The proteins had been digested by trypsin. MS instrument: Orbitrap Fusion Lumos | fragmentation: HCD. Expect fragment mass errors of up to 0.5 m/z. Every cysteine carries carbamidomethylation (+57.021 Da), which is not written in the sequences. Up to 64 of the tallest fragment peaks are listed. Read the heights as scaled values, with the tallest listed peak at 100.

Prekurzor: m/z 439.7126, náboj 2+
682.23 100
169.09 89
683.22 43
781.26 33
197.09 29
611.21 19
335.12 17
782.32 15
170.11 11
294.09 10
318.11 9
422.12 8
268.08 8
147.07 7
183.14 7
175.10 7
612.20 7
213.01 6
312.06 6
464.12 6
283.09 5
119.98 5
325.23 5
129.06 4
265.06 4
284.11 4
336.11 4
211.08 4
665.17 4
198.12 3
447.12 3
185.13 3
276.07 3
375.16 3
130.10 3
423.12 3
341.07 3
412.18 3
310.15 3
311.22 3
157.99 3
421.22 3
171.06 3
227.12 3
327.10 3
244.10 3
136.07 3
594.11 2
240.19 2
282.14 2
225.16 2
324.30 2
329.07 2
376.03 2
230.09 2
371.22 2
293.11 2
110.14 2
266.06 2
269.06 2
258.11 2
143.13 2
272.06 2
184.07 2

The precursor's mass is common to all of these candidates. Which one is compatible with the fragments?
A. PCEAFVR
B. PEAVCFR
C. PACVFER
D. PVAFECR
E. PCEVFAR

Selected: D, PVAFECR.

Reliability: firm
Explained peaks: y1 (175.10); y2 (335.12); y3 (464.12); y4 (611.21); y5 (682.23); y6 (781.26); b2 (197.09); b3 (268.08); y1-NH3 (157.99); y2-NH3 (318.11); y3-NH3 (447.12); a2 (169.09); a3 (240.19); imm F (119.98); y4 isotope (612.20); y5 isotope (683.22); y6 isotope (782.32)